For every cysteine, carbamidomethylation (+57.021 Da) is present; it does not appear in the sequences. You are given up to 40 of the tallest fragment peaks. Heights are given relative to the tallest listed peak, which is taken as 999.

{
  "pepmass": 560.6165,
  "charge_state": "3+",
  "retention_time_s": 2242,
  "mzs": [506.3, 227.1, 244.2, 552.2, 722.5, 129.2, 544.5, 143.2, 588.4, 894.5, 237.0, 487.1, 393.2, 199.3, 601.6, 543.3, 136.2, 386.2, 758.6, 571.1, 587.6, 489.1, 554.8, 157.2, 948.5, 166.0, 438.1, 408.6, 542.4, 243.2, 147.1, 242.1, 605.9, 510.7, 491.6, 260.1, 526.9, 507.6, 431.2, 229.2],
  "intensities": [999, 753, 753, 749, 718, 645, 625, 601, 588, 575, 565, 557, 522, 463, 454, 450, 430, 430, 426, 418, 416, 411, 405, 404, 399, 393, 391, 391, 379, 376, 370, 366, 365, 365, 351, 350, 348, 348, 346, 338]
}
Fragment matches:
- y4, 487.1
- y8^2+, 431.2
- y9 +S, 948.5
- y11^2+ +PE, 587.6
- y14^2+ +GVL, 722.5
- b1 +(+27.99)-H, 166.0
- b2 +A, 237.0
- b4 +GV, 393.2
- b5 +L, 506.3
- parent-H2O^3+, 554.8
Leading candidate: (+27.99)-HAGVLPESSDGDALKR (strong)
Modified residues: formylation on the N-terminus | Matched intensity: 28% | Bonds covered: 7 of 15 | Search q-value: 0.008 | Protein: Uroporphyrinogen decarboxylase (hemE, A0AAX3WLZ1) | Location: 228-243 | Species: Methylorubrum extorquens | Measured neutral mass: 1678.828 Da | Order taken from the database: G3-V4, P6-E7, S9-D12, A13-R16

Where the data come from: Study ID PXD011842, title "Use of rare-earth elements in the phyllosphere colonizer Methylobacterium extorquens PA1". The sample material stems from Methylorubrum extorquens PA1. Proteolysis was carried out with trypsin. MS instrument: Orbitrap Fusion | fragmentation: HCD. Fragment tolerance: 0.5 m/z.